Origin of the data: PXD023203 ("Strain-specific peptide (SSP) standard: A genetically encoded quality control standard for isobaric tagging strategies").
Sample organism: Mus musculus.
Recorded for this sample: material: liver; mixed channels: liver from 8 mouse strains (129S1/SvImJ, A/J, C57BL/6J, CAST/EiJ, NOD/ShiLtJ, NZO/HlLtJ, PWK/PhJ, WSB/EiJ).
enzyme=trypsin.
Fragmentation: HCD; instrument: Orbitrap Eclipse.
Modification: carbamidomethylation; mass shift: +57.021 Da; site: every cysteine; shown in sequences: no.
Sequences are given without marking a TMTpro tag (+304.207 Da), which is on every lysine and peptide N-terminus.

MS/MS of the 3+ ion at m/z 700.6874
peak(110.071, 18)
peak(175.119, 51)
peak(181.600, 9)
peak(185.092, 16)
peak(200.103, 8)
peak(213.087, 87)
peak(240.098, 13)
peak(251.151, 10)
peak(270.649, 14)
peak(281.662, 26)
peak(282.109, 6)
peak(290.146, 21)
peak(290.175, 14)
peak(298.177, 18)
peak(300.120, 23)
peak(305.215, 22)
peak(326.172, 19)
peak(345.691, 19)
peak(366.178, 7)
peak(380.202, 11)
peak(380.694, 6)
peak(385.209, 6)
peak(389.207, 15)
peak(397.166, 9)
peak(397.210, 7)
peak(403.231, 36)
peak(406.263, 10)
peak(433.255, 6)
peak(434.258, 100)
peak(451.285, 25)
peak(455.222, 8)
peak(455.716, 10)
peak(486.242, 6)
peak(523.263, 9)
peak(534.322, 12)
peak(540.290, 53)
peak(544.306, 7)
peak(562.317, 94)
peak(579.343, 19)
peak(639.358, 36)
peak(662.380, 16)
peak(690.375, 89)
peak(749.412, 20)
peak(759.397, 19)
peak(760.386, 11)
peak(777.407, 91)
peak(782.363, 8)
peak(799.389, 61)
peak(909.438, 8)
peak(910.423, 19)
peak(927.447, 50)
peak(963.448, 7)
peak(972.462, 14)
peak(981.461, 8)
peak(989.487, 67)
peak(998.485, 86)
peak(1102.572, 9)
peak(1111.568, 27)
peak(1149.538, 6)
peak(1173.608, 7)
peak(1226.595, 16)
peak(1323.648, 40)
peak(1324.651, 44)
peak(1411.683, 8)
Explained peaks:
m/z 110.071: imm(H)
m/z 175.119: y(1)
m/z 185.092: internal SP
m/z 200.103: internal AQ
m/z 213.087: internal PD
m/z 251.151: internal HL
m/z 270.649: y(4) 2+
m/z 282.109: internal SPD-H2O
m/z 290.146: y(2)
m/z 300.120: internal SPD
m/z 305.215: intact tag
m/z 326.172: internal PDI
m/z 366.178: internal HLD
m/z 397.166: internal CVH
m/z 397.210: internal PDIA
m/z 403.231: y(3)
m/z 406.263: a(1)
m/z 434.258: b(1)
m/z 455.222: y(7)-H2O 2+
m/z 455.716: y(7)-NH3 2+
m/z 523.263: y(4)-NH3
m/z 534.322: a(2)
m/z 540.290: y(4)
m/z 544.306: b(2)-H2O
m/z 562.317: b(2)
m/z 639.358: y(5)
m/z 662.380: a(3)
m/z 690.375: b(3)
m/z 749.412: a(4)
m/z 759.397: b(4)-H2O
m/z 760.386: b(4)-NH3
m/z 777.407: b(4)
m/z 782.363: y(6)-NH3
m/z 799.389: y(6)
m/z 909.438: y(7)-H2O
m/z 910.423: y(7)-NH3
m/z 927.447: y(7)
m/z 972.462: b(6)-NH3
m/z 981.461: y(8)-NH3
m/z 989.487: b(6)
m/z 998.485: y(8)
m/z 1102.572: b(7)
m/z 1111.568: y(9)
m/z 1173.608: b(8)
m/z 1226.595: y(10)
m/z 1323.648: y(11)
m/z 1324.651: y(11) isotope
Potential peptides:
1. EQQSPDIAQCVHLDR | 0.99
Modified residues: only the fixed ones
Precursor mass error: +0.6 ppm
Explained intensity: 87%
Bond coverage: 14 of 14
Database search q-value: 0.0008
Taxon: Mus musculus
Precursor neutral mass: 2099.040 Da
Termini: one end was not made by the enzyme